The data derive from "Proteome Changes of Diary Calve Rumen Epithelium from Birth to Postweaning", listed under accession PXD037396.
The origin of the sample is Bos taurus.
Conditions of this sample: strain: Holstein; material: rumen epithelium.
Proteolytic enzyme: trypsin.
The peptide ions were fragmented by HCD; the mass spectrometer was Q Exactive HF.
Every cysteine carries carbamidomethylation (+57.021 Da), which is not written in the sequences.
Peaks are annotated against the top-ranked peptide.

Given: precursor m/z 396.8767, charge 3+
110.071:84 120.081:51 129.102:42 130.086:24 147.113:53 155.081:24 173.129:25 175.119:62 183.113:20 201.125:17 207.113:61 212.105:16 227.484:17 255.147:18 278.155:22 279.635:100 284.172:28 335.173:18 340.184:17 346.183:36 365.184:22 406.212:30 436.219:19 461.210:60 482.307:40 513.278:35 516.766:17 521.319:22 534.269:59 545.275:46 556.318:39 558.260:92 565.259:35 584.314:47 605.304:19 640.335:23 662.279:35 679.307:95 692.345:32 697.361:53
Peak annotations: 147.11 -> y1, 278.16 -> y2, 335.17 -> y3, 406.21 -> y4, 534.27 -> y6, 605.30 -> y7, 513.28 -> b5, 584.31 -> b6, 129.10 -> y1-18, 130.09 -> y1-17, 556.32 -> a6
Putative peptide: LRGEGAAGAAGMK (confidence 0.99)
PTMs: none; Molecular formula: C48H85N17O16S; Mass error: +0.2 ppm; Cleavages seen: 7 of 12; Order not fixed by the main ion series: L1-G5, G8-A9